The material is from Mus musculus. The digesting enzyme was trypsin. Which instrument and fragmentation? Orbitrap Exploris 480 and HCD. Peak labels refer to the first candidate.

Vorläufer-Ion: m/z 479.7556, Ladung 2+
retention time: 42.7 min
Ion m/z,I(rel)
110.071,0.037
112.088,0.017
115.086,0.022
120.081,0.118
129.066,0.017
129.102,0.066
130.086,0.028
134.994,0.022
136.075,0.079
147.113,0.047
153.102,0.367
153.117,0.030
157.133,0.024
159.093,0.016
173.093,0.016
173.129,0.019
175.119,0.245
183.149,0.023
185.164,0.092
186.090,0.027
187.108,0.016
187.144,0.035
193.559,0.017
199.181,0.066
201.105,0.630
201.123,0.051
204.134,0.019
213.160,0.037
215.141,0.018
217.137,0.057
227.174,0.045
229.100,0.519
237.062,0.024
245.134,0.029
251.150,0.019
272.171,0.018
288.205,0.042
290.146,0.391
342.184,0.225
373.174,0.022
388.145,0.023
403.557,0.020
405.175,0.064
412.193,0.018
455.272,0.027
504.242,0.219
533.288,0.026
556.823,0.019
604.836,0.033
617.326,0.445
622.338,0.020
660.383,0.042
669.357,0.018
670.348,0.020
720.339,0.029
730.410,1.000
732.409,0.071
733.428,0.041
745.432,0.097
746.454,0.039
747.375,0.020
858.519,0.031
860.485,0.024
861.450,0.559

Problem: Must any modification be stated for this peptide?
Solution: The answer is no.

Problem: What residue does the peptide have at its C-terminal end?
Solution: Residue: arginine (R).

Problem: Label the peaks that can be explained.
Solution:
* 175.12 = y1 +R
* 290.15 = y2 +D
* 405.18 = y3 +D
* 504.24 = y4 +V
* 617.33 = y5 +L
* 730.41 = y6 +L
* 861.45 = y7 +M
* 229.10 = b2 +PM
* 342.18 = b3 +L
* 455.27 = b4 +L
* 388.15 = y3-NH3
* 201.11 = a2
* 185.16 = internal LV-CO
* 199.18 = internal LL-CO
* 213.16 = internal LV
* 217.14 = internal ML-CO
* 227.17 = internal LL
* 245.13 = internal ML
* 112.09 = imm(R-NH3)

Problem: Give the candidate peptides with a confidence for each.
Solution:
* PMLLVDDR 99%